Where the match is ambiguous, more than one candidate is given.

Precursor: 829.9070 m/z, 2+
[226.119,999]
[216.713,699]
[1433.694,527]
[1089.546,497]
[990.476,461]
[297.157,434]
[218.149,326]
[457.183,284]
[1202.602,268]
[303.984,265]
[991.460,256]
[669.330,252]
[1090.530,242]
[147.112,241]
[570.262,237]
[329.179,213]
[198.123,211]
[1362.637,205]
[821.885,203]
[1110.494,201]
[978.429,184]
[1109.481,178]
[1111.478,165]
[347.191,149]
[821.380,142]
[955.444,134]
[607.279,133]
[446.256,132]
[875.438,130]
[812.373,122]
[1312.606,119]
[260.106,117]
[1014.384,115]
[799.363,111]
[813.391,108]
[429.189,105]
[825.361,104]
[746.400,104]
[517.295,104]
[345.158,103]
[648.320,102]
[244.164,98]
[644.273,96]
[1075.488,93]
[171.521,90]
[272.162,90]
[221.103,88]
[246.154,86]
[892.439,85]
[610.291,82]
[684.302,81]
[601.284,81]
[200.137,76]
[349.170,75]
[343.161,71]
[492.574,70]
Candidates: {"PQAC[Carbamidomethyl]LVDETQAVEAK": "99%"}
Modified residues: carbamidomethylation on C4
Elemental formula: C69H115N19O26S
Precursor error: +0.8 ppm
Matched intensity: 60%
Bonds covered: 12 of 14
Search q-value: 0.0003
Source protein: A-kinase anchoring protein 12 (AKAP12, A0A3Q1MSB2)
Protein positions: 1559-1573
Observed mass: 1657.799 Da
Stretches of unproven order: P1-Q2, T9-Q10
Labelled peaks:
y1 +K: 147.112
y2 +A: 218.149
y3 +E: 347.191
y4 +V: 446.256
y5 +A: 517.295
y7 +TQ: 746.400
y8 +E: 875.438
y9 +D: 990.476
y10 +V: 1089.546
y11 +L: 1202.602
y12 +C[Carbamidomethyl]: 1362.637
y13 +A: 1433.694
b2 +PQ: 226.119
b3 +A: 297.157
b4 +C[Carbamidomethyl]: 457.183
b5 +L: 570.262
b6 +V: 669.330
b12: 1312.606
y2-18: 200.137
y3-18: 329.179
a2: 198.123
a4: 429.189
p-17^2: 821.380
internal-AC[Carbamidomethyl]L: 345.158
p-17^2+i: 821.885

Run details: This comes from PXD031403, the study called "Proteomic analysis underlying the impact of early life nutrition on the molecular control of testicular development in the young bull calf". Organism of origin: Bos taurus. Proteins were proteolysed with trypsin. The fragmentation method was HCD, and the measurements were made on Q Exactive.